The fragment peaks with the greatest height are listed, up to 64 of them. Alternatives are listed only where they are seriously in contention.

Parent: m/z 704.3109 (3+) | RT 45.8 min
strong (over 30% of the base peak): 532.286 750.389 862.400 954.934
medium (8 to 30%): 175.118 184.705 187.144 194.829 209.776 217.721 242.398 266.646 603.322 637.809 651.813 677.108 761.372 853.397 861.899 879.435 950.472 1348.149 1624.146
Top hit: SDGESDSPEKEAEFAPYPR, 90%
PTMs: none; Calculated mass: 2109.9127 Da; Precursor error: -0.9 ppm; Matched intensity: 69%; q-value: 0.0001; Species: Homo sapiens; Neutral mass: 2109.911 Da
What each peak is: y1 175.12; y4 532.29; y4²⁺ 266.65; y5 603.32; y6 750.39; y7 879.44; y8 950.47; y15²⁺ 861.90; y17²⁺ 954.93; y7-NH3 862.40; y15-NH3²⁺ 853.40

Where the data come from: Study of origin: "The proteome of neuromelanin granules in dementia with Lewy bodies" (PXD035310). The biological material was derived from Homo sapiens. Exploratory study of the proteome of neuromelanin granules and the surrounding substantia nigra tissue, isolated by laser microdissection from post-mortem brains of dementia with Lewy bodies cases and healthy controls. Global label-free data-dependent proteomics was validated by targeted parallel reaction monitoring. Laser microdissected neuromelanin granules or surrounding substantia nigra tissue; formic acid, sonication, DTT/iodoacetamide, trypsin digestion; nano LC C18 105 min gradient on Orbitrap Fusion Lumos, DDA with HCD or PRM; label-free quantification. Proteolysis: trypsin. Spectra from Orbitrap Fusion Lumos, fragmentation method HCD.